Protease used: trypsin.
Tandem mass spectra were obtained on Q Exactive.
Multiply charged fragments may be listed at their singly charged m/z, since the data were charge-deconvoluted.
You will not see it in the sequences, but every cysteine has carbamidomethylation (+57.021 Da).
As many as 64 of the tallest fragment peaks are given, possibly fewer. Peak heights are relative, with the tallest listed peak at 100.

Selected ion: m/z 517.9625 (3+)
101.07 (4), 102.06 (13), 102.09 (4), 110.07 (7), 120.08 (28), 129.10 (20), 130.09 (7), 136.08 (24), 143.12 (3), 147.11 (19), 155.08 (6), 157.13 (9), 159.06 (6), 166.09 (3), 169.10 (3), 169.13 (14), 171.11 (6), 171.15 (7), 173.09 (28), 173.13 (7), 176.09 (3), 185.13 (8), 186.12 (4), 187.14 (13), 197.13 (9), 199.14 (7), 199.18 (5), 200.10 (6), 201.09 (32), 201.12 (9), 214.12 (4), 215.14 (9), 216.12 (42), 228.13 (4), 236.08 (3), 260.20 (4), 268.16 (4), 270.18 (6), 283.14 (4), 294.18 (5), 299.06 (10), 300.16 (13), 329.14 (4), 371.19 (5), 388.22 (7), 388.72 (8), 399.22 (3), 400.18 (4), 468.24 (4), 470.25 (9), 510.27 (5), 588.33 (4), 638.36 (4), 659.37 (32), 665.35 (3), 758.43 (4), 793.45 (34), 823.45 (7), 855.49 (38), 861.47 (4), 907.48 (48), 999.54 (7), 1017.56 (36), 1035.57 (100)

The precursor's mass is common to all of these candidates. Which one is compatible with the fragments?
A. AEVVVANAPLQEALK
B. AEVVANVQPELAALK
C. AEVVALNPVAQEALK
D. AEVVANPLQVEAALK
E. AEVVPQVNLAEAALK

Option: C; peptide: AEVVALNPVAQEALK.

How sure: 99%
Labelled peaks: {"101.07": "immonium Q", "102.06": "immonium E", "129.10": "y1-H2O+", "130.09": "y1-NH3+", "147.11": "y1+", "173.09": "a2+", "201.09": "b2+", "260.20": "y2+", "268.16": "int PVA", "270.18": "int VVA", "300.16": "b3+", "329.14": "int AQE", "399.22": "b4+", "400.18": "int AQEA", "470.25": "b5+", "588.33": "y5+", "659.37": "y6+", "758.43": "y7+", "855.49": "y8+"}